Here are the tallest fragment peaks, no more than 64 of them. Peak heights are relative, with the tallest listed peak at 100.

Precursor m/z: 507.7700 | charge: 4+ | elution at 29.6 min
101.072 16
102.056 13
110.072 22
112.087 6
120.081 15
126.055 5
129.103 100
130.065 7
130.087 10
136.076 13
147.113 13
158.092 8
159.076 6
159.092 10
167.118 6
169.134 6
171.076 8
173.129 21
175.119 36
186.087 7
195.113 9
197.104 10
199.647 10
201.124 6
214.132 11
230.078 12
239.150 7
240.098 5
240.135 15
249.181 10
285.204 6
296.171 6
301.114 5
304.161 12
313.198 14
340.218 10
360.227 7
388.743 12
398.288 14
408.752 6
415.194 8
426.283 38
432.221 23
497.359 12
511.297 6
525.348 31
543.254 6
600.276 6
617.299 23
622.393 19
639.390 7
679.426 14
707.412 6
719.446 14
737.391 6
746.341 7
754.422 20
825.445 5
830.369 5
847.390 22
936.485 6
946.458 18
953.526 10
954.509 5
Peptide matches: {"GRVLVNDAQKVTEGQQER isolated at M+1": "good"}
Modifications: none; Elemental formula: C83H143N29O30; Theoretical neutral mass: 2026.0556 Da; Matched intensity: 55%; Bonds covered: 15 of 17; Protein match: Transcription intermediary factor 1-beta (TRIM28, Q13263); Measured neutral mass: 2027.051 Da (M+1 peak); Order not shown by the fragments: G1-R2, G14-Q15
Identified fragments:
426.283,b_4
175.119,y_1
525.348,b_5
617.299,y_5
432.221,y_3
847.390,y_7
173.129,internal VT-CO
754.422,b_7
946.458,y_8
101.072,imm Q
398.288,a_4
313.198,b_3
102.056,imm E
304.161,y_2
230.078,internal ND
497.359,a_5
214.132,b_2
197.104,b_2-NH3
953.526,b_9
415.194,y_3-NH3
158.092,y_1-NH3
746.341,y_6
186.087,internal GQ
639.390,b_6
737.391,b_7-NH3
543.254,y_4-NH3
201.124,internal VT
296.171,b_3-NH3
112.087,imm R-NH3
936.485,b_9-NH3
285.204,a_3
600.276,y_5-NH3
830.369,y_7-NH3
825.445,b_8
301.114,internal NDA

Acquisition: Sample: Homo sapiens. Sample conditions: material: peripheral blood mononuclear cells; treatment: inflammatory stimulation; extract: cytoplasmic protein fraction; method: Q Exactive, shotgun LC-MS/MS. The peptides result from digestion with trypsin. Which fragmentation method? HCD.